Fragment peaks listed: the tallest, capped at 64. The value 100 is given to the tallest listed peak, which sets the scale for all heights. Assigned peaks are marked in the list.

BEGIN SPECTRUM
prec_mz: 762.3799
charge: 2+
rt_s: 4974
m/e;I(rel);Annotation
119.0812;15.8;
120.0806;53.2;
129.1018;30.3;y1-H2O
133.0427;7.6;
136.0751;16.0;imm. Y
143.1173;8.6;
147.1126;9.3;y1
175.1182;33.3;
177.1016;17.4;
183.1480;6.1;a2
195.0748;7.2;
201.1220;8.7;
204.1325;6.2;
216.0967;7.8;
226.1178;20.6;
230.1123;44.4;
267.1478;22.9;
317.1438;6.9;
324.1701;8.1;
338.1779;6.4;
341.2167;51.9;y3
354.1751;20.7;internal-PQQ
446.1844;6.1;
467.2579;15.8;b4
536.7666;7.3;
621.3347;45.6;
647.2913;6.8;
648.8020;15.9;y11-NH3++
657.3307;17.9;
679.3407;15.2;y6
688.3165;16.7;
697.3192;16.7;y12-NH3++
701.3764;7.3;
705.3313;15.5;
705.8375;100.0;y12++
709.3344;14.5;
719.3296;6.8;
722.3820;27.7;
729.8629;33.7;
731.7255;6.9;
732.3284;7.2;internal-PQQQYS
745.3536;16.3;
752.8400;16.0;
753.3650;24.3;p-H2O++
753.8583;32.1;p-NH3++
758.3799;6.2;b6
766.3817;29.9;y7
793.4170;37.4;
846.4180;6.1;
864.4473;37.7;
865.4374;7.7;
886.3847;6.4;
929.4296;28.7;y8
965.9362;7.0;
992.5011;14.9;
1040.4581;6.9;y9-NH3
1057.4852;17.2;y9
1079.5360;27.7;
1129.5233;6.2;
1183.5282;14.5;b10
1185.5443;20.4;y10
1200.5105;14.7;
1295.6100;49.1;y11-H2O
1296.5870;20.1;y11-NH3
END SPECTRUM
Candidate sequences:
1) LPQQQYSGH(+15.99)QPPK (fair)

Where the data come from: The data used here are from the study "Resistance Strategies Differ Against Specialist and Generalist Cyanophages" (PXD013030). Experimental condition: organism: Synechococcus; treatment: cyanophage infection. Enzyme used for proteolysis: trypsin. Mass spectrometer Q Exactive, fragmentation HCD.